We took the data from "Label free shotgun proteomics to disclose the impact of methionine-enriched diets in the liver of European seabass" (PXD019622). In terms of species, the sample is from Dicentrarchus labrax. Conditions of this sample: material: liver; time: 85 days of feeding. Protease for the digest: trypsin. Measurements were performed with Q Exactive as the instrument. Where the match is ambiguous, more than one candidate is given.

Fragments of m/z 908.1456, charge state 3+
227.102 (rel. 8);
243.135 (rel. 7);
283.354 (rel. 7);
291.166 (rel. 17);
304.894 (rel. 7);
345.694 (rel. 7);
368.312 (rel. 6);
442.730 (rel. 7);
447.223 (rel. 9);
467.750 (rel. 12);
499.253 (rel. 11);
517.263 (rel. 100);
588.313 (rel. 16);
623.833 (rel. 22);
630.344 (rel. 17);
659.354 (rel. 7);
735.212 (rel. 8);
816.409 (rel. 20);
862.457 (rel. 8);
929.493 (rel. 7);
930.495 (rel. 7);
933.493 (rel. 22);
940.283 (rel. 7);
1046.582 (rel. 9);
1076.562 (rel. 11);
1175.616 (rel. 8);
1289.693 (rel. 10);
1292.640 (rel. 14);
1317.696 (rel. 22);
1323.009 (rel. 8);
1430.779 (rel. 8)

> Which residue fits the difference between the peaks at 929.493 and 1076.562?
Gap of 147.069 observed, consistent with residue mass 147.068 for phenylalanine (F).

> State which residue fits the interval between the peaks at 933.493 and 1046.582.
Gap of 113.089 observed, consistent with residue mass 113.084 for leucine or isoleucine (L/I).

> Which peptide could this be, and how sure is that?
1. RPFVNFTALEAAISEFIDALPESGK: confident, 99%

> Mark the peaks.
227.102 is int(PE), 243.135 is int(LE), 291.166 is y3, 447.223 is int(FIDA), 499.253 is y5-H2O, 517.263 is y5, 588.313 is b10²⁺, 623.833 is b11²⁺, 630.344 is y6, 659.354 is b12²⁺, 816.409 is y8, 862.457 is b7, 929.493 is y9, 930.495 is y9 M+1, 933.493 is b8, 1046.582 is b9, 1076.562 is y10, 1175.616 is b10, 1289.693 is a12, 1292.640 is y12, 1317.696 is b12, 1430.779 is b13

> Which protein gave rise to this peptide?
2-oxo-4-hydroxy-4-carboxy-5-ureidoimidazoline decarboxylase (PRHOXNB, E6ZIS3), residues 36 to 60.